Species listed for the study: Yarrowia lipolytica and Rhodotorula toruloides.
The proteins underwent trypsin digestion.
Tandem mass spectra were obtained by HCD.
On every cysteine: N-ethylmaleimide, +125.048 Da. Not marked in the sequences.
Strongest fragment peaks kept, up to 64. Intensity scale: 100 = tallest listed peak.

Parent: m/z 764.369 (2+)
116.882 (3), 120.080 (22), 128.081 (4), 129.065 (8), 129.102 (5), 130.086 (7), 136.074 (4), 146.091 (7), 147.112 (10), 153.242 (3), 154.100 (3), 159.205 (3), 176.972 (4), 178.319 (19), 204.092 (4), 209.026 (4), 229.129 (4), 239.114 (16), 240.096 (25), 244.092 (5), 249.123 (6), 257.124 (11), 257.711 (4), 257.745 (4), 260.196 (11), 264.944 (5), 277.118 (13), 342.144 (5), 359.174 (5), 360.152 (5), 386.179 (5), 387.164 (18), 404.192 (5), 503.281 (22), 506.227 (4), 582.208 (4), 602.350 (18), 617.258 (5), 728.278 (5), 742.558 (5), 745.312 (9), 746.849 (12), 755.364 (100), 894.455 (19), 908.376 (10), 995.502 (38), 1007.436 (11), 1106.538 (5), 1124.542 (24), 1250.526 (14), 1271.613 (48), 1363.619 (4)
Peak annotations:
y1+ +K	147.112
y2+ +I	260.196
y4+ +NE	503.281
y5+ +V	602.350
y7+ +EY	894.455
y8+ +T	995.502
y9+ +E	1124.542
y10+ +F	1271.613
b2+ +QQ	257.124
b3+ +F	404.192
y1-H2O+	129.102
y1-NH3+	130.086
y9-H2O+	1106.538
b2-H2O+	239.114
b2-NH3+	240.096
b3-H2O+	386.179
b3-NH3+	387.164
b5-NH3+	617.258
b6-H2O+	745.312
b7-H2O+	908.376
b8-H2O+	1007.436
b10-H2O+	1250.526
b11-H2O+	1363.619
a2+	229.129
p-H2O++	755.364
NE internal	244.092
FE-CO internal	249.123
FE internal	277.118
QFET internal	506.227
Imm-F	120.080
Imm-Y	136.074
Candidate: QQFETEYVNEIK, 99%
PTMs: none; Calculated monoisotopic mass: 1526.7253 Da; Bonds covered: 8 of 11; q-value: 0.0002; Observed mass: 1526.723 Da; Residues whose order the peaks leave open: E6-Y7, N9-E10